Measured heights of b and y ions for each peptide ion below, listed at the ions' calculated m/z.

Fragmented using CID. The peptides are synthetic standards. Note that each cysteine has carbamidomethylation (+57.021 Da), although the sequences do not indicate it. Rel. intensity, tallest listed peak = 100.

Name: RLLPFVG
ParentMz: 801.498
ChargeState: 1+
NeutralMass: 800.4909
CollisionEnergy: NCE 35
peakList:
  270.192: 6  # b2
  322.176: 1  # y3
  383.277: 22  # b3
  419.229: 36  # y4
  480.329: 6  # b4
  532.313: 13  # y5
  627.398: 43  # b5
  645.397: 13  # y6
  726.466: 100  # b6

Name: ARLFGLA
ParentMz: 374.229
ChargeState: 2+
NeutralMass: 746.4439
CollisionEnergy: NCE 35
peakList:
  203.139: 4  # y2
  228.146: 3  # b2
  260.160: 6  # y3
  329.705: 72  # b6²⁺
  338.711: 2  # y6²⁺
  341.230: 4  # b3
  407.229: 3  # y4
  488.298: 13  # b4
  520.313: 4  # y5
  545.319: 10  # b5
  658.404: 100  # b6

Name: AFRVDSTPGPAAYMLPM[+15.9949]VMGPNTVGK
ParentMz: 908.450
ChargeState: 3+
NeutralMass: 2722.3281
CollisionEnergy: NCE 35
peakList:
  303.203: 2  # y3
  375.214: 1  # b3
  404.250: 2  # y4
  451.742: 1  # y9²⁺
  466.235: 4  # b9²⁺
  474.282: 1  # b4
  518.293: 1  # y5
  525.260: 1  # y10²⁺
  550.280: 2  # b11²⁺
  573.786: 49  # y11²⁺
  585.799: 7  # b12²⁺
  589.309: 3  # b5
  615.346: 14  # y6
  630.328: 10  # y12²⁺
  667.330: 12  # b13²⁺
  672.367: 49  # y7
  676.341: 2  # b6
  695.848: 7  # y13²⁺
  732.851: 13  # b14²⁺
  777.389: 16  # b7
  789.393: 49  # b15²⁺
  803.408: 24  # y8
  812.898: 2  # y15²⁺
  837.919: 4  # b16²⁺
  848.417: 2  # y16²⁺
  874.442: 4  # b8
  896.943: 13  # y17²⁺
  902.476: 2  # y9
  925.454: 2  # y18²⁺
  931.463: 4  # b9
  960.971: 18  # b18²⁺
  973.980: 20  # y19²⁺
  1024.504: 4  # y20²⁺
  1026.491: 71  # b19²⁺
  1028.516: 4  # b10
  1049.512: 4  # y10
  1055.002: 13  # b20²⁺
  1068.020: 4  # y21²⁺
  1099.553: 3  # b11
  1103.528: 4  # b21²⁺
  1125.534: 2  # y22²⁺
  1146.565: 100  # y11
  1160.550: 4  # b22²⁺
  1170.590: 16  # b12
  1175.068: 3  # y23²⁺
  1211.074: 3  # b23²⁺
  1253.119: 4  # y24²⁺
  1259.649: 11  # y12
  1260.608: 35  # b24²⁺
  1289.119: 3  # b25²⁺
  1333.654: 4  # b13
  1390.689: 6  # y13
  1464.694: 4  # b14
  1553.752: 3  # y14
  1577.778: 16  # b15

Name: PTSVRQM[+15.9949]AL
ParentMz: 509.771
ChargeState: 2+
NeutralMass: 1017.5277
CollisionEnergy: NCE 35
peakList:
  199.108: 13  # b2
  203.139: 3  # y2
  286.140: 2  # b3
  350.174: 3  # y3
  367.205: 3  # y6²⁺
  385.208: 3  # b4
  408.705: 21  # b7²⁺
  410.721: 2  # y7²⁺
  444.224: 51  # b8²⁺
  461.245: 6  # y8²⁺
  478.233: 100  # y4
  541.309: 8  # b5
  634.334: 11  # y5
  669.368: 5  # b6
  733.403: 8  # y6
  816.403: 6  # b7
  820.435: 46  # y7
  887.440: 3  # b8
  921.482: 11  # y8

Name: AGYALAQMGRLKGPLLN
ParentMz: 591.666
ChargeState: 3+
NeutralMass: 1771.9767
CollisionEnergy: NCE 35
peakList:
  246.145: 2  # y2
  292.129: 3  # b3
  363.166: 5  # b4
  455.795: 2  # y8²⁺
  456.282: 3  # y4
  476.250: 8  # b5
  484.306: 5  # y9²⁺
  510.258: 7  # b10²⁺
  513.303: 12  # y5
  547.287: 8  # b6
  549.826: 4  # y10²⁺
  566.800: 6  # b11²⁺
  613.856: 7  # y11²⁺
  630.848: 19  # b12²⁺
  641.398: 7  # y6
  649.374: 36  # y12²⁺
  659.358: 8  # b13²⁺
  675.346: 3  # b7
  705.916: 29  # y13²⁺
  707.885: 2  # b14²⁺
  741.435: 25  # y14²⁺
  754.482: 2  # y7
  764.427: 19  # b15²⁺
  806.387: 3  # b8
  820.969: 100  # b16²⁺
  822.966: 9  # y15²⁺
  851.477: 4  # y16²⁺
  1019.509: 2  # b10
  1132.593: 5  # b11

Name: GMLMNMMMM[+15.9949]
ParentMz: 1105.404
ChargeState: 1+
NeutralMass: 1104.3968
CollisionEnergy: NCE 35
peakList:
  428.134: 18  # y3
  433.194: 4  # b4
  547.237: 6  # b5
  559.175: 26  # y4
  673.218: 28  # y5
  678.277: 38  # b6
  804.258: 30  # y6
  809.318: 60  # b7
  917.342: 36  # y7
  940.358: 100  # b8

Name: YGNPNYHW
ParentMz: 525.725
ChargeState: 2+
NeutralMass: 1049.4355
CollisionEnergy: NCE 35
peakList:
  205.097: 6  # y1
  221.092: 17  # b2
  335.135: 35  # b3
  342.156: 6  # y2
  358.661: 7  # y5²⁺
  415.683: 24  # y6²⁺
  423.680: 4  # b7²⁺
  432.188: 4  # b4
  505.219: 6  # y3
  546.231: 2  # b5
  619.262: 6  # y4
  709.294: 3  # b6
  716.315: 100  # y5
  830.358: 19  # y6
  846.353: 9  # b7
  887.379: 10  # y7

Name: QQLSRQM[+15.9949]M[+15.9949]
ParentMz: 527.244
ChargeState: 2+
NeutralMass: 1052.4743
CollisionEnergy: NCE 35
peakList:
  166.053: 10  # y1
  257.124: 20  # b2
  313.089: 30  # y2
  399.186: 55  # y6²⁺
  441.147: 45  # y3
  444.721: 60  # b7²⁺
  463.215: 5  # y7²⁺
  597.248: 50  # y4
  684.280: 100  # y5
  741.400: 10  # b6
  797.364: 30  # y6
  888.436: 5  # b7

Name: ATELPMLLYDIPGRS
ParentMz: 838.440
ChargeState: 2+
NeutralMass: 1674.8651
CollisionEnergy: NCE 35
peakList:
  302.135: 4  # b3
  319.172: 1  # y3
  415.219: 10  # b4
  416.225: 83  # y4
  512.271: 1  # b5
  529.309: 19  # y5
  631.334: 21  # y11²⁺
  643.312: 3  # b6
  644.336: 24  # y6
  687.876: 11  # y12²⁺
  752.397: 2  # y13²⁺
  756.396: 14  # b7
  785.919: 11  # b14²⁺
  807.400: 42  # y7
  869.480: 19  # b8
  920.484: 28  # y8
  1032.543: 14  # b9
  1033.568: 14  # y9
  1147.570: 17  # b10
  1164.608: 3  # y10
  1260.654: 62  # b11
  1261.661: 100  # y11
  1357.707: 2  # b12
  1374.745: 4  # y12

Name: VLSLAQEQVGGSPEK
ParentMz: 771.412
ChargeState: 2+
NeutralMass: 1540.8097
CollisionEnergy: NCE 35
peakList:
  276.155: 7  # y2
  300.192: 12  # b3
  337.179: 5  # y7²⁺
  373.208: 55  # y3
  401.209: 5  # y8²⁺
  413.276: 7  # b4
  460.240: 31  # y4
  484.313: 26  # b5
  517.262: 38  # y5
  529.759: 5  # y10²⁺
  565.278: 17  # y11²⁺
  574.283: 100  # y6
  612.372: 29  # b6
  621.820: 21  # y12²⁺
  665.336: 76  # y13²⁺
  673.352: 62  # y7
  721.878: 29  # y14²⁺
  741.414: 60  # b7
  801.410: 52  # y8
  869.473: 24  # b8
  930.453: 83  # y9
  968.541: 62  # b9
  1025.563: 33  # b10
  1058.511: 88  # y10
  1082.584: 31  # b11
  1129.548: 69  # y11
  1169.616: 64  # b12
  1242.632: 12  # y12
  1266.669: 5  # b13
  1329.664: 26  # y13
  1395.711: 21  # b14

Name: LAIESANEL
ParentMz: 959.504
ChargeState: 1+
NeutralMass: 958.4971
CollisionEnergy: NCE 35
peakList:
  375.187: 4  # y3
  427.255: 8  # b4
  446.225: 2  # y4
  514.287: 10  # b5
  533.257: 23  # y5
  585.324: 22  # b6
  662.299: 23  # y6
  699.367: 30  # b7
  775.383: 25  # y7
  828.410: 100  # b8
  846.420: 29  # y8

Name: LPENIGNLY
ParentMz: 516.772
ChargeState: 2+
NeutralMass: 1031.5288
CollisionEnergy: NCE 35
peakList:
  182.081: 44  # y1
  295.165: 19  # y2
  340.187: 5  # b3
  409.208: 3  # y3
  454.230: 8  # b4
  466.230: 47  # y4
  567.314: 95  # b5
  579.314: 5  # y5
  624.335: 5  # b6
  693.357: 5  # y6
  738.378: 34  # b7
  851.462: 100  # b8